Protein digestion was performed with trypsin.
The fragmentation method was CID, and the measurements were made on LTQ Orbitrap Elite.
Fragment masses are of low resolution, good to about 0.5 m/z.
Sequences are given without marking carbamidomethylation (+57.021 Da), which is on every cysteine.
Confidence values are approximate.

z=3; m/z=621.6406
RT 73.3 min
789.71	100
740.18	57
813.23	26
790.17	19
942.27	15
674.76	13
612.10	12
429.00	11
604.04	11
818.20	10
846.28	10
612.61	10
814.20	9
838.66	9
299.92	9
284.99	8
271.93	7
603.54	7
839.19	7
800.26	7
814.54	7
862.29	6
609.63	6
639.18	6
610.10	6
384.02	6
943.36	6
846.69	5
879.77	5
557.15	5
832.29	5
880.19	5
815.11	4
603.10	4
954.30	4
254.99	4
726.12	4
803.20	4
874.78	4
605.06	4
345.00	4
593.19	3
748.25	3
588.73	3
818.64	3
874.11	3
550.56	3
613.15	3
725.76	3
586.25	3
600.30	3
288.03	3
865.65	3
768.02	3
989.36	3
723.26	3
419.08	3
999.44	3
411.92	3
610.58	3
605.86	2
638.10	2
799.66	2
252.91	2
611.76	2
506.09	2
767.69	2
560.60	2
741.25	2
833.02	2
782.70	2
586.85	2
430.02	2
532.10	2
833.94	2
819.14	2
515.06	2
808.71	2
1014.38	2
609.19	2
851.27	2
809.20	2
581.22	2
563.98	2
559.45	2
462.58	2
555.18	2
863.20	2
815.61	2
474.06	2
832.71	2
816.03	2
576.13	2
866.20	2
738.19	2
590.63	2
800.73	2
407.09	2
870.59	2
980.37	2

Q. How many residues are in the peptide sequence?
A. It has 17 residues.

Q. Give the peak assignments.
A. 284.99 -> b3 | 586.25 -> b6 | 674.76 -> y12(2+) | 740.18 -> y13(2+) | 789.71 -> y14(2+) | 846.28 -> y15(2+)

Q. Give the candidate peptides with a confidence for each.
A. NGLVMATGHFSPDFLEK
Certainty: 99%

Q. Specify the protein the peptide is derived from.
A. Sugar phosphate isomerase/epimerase (GGE66_003366, A0A7Z0DTF1, Rhizobium leguminosarum), residues 58 to 74; number of other genes with the same peptide: 7.

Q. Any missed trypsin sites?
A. It has none.

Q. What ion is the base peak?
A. The peak at m/z 789.71 belongs to y14(2+), i.e. the last 14 residues (VMATGHFSPDFLEK), charge 2+.